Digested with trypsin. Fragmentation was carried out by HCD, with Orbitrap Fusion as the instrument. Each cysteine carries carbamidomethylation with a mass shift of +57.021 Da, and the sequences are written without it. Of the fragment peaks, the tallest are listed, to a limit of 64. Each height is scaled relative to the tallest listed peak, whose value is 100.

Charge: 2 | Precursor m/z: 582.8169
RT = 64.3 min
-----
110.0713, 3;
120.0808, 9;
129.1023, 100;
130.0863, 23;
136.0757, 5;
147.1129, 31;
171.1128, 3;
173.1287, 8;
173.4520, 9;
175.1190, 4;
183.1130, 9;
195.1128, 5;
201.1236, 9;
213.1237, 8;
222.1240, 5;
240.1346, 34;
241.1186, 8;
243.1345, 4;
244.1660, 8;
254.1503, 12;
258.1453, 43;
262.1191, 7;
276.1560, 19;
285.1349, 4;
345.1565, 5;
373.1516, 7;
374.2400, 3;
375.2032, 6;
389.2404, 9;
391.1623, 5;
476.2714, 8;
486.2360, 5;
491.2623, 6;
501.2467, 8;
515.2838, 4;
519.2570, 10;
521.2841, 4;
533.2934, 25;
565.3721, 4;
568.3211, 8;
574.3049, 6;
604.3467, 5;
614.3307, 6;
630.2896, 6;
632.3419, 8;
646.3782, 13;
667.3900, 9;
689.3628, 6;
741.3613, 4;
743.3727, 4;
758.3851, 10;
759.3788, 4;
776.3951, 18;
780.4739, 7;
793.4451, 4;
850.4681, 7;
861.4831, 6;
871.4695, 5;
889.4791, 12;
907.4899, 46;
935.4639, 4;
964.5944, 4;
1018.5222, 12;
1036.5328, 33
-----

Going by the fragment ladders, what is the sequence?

Taking the precursor at m/z 582.8169 with its charge of 2+, we get a neutral mass of 1163.619 Da.

In the y series, reading runs from the C-terminus and begins at water plus a proton (19.018):
y1 147.1129: +128.0951 = K
y2 276.1560: +129.0431 = E
y3 389.2404: +113.0844 = L/I
y4 476.2714: +87.0310 = S
y5 533.2934: +57.0220 = G
y6 646.3782: +113.0848 = L/I
y7 793.4451: +147.0669 = F
y8 850.4681: +57.0230 = G
y9 907.4899: +57.0218 = G
y10 1036.5328: +129.0429 = E
End of the y ladder to MH+: 128.09 = K

b ladder from the N-terminus, baseline proton = 1.007:
b2 258.1453: +257.1380 = a gap that could be E + K, or R + T
b? 519.2570: +261.1117 = a gap that could be F + N
b? 632.3419: +113.0849 = L/I
b? 689.3628: +57.0209 = G
b? 776.3951: +87.0323 = S
b? 889.4791: +113.0840 = L/I
b? 1018.5222: +129.0431 = E
Difference between MH+ less water and the last b ion: 128.09 = K

Sequence matched: KEGGFLGSIEK (theoretical mass 1163.619 Da). These steps cannot tell L from I.

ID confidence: confident, 99%
Marked peaks:
147.1129 y1
276.1560 y2
389.2404 y3
476.2714 y4
533.2934 y5
646.3782 y6
793.4451 y7
850.4681 y8
907.4899 y9
1036.5328 y10
258.1453 b2
519.2570 b5
632.3419 b6
689.3628 b7
776.3951 b8
889.4791 b9
1018.5222 b10
129.1023 y1-H2O
130.0863 y1-NH3
515.2838 y5-H2O
240.1346 b2-H2O
241.1186 b2-NH3
501.2467 b5-H2O
614.3307 b6-H2O
758.3851 b8-H2O
871.4695 b9-H2O
491.2623 a5
604.3467 a6
861.4831 a9
574.3049 parent-NH3++
171.1128 LG internal
243.1345 IE internal
262.1191 GGF internal
375.2032 GGFL internal
391.1623 EGGF internal
120.0808 imm F
Further peaks fit a co-eluting peptide: VTALLVGHNIK (2+, m/z 582.86): b2 201.1236, y3 374.2400, y5 568.3211, y6 667.3900, y7 780.4739, y9 964.5944